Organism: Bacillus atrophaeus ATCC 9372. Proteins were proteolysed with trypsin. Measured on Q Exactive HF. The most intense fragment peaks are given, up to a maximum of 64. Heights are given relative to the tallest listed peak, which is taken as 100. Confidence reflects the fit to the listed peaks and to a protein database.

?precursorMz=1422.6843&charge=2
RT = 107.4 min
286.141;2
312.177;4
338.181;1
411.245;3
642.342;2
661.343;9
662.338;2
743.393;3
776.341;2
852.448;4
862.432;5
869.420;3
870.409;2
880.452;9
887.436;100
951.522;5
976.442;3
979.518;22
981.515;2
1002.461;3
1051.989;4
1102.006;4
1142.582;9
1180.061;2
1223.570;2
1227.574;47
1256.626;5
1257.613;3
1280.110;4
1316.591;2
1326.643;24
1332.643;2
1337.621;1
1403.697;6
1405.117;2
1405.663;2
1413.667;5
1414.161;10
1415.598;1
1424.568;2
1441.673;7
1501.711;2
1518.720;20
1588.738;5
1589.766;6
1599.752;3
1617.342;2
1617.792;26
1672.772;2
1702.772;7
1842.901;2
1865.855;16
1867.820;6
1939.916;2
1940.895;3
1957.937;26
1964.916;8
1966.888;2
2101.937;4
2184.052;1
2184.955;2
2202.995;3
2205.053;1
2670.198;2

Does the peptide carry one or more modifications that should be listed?
Nope.

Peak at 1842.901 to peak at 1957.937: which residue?
A gap of 115.036 fits aspartate (D), residue mass 115.027.

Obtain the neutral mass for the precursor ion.
(m/z − 1.00728) × 2 = 2843.354 Da.

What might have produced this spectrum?
GLDISGVTHVYNFDVPQDPESYVHR [high, 99%]

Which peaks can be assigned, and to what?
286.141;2 b3
312.177;4 y2
338.181;1 int(VTH)
411.245;3 y3
642.342;2 b7
661.343;9 y5
662.338;2 unassigned
743.393;3 b8
776.341;2 unassigned
852.448;4 unassigned
862.432;5 b9-H2O
869.420;3 y7-H2O
870.409;2 y7-NH3
880.452;9 b9
887.436;100 y7
951.522;5 a10
976.442;3 unassigned
979.518;22 b10
981.515;2 unassigned
1002.461;3 y8
1051.989;4 unassigned
1102.006;4 y18++
1142.582;9 b11
1180.061;2 y20++
1223.570;2 y21++
1227.574;47 y10
1256.626;5 b12
1257.613;3 unassigned
1280.110;4 y22++
1316.591;2 unassigned
1326.643;24 y11
1332.643;2 unassigned
1337.621;1 y23++
1403.697;6 b13
1405.117;2 unassigned
1405.663;2 unassigned
1413.667;5 precursor-H2O++
1414.161;10 precursor-NH3++
1415.598;1 unassigned
1424.568;2 unassigned
1441.673;7 y12
1501.711;2 b14-NH3
1518.720;20 b14
1588.738;5 y13
1589.766;6 unassigned
1599.752;3 unassigned
1617.342;2 unassigned
1617.792;26 b15
1672.772;2 unassigned
1702.772;7 y14
1842.901;2 b17
1865.855;16 y15
1867.820;6 unassigned
1939.916;2 b18-H2O
1940.895;3 b18-NH3
1957.937;26 b18
1964.916;8 y16
1966.888;2 unassigned
2101.937;4 unassigned
2184.052;1 b20
2184.955;2 unassigned
2202.995;3 y18
2205.053;1 unassigned
2670.198;2 unassigned

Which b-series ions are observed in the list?
b3, b7, b8, b9, b10, b11, b12, b13, b14, b15, b17, b18 and b20.

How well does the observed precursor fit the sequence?
The calculated m/z equals 1422.6830; accordingly, the error equals +0.9 ppm.